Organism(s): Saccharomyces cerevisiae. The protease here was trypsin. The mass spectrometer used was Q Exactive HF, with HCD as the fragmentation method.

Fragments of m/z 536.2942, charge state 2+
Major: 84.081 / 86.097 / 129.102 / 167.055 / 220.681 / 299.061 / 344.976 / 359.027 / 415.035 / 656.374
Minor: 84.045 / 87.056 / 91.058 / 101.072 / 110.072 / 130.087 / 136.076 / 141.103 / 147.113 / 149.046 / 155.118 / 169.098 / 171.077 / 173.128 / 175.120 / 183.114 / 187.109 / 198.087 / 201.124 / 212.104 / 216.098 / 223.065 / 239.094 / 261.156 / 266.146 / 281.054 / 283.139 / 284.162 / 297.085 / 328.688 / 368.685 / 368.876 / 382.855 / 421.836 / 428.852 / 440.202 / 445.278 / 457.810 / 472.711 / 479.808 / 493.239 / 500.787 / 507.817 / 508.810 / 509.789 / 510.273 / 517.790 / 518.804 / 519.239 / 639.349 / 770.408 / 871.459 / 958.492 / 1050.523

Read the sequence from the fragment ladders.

A neutral mass of 1070.574 Da follows from the precursor at m/z 536.2942 with charge 2+.

Start at 19.018 (water plus a proton) and follow the y series from the C-terminus:
y1 147.113: +128.095 = K
y2 261.156: +114.043 = N
y4 445.278: +184.122 = a mass that would fit A + L/I
y6 656.374: +211.096 = a mass that would fit N + P
y7 770.408: +114.034 = N
y8 871.459: +101.051 = T
y9 958.492: +87.033 = S
Step from the last y ion to MH+: 113.09 = L/I

That gives LSTN[211.096][184.122]NK; these steps do not settle the rest. L = Leu or Ile.

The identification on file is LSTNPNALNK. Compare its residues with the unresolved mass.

211.096 = PN (calculated 211.096)
184.122 = AL (calculated 184.121)
Whole peptide: calculated 1070.572 Da, measured 1070.574.

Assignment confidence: 0.99
Explained peaks:
y1 147.113
y2 261.156
y4 445.278
y6 656.374
y6²⁺ 328.688
y7 770.408
y8 871.459
y9 958.492
b2 201.124
y1-H2O 129.102
y1-NH3 130.087
y6-NH3 639.349
b2-H2O 183.114
b3-H2O 284.162
a2 173.128
internal-PNA 283.139
immonium K-NH3 84.081
immonium L/I 86.097
immonium N 87.056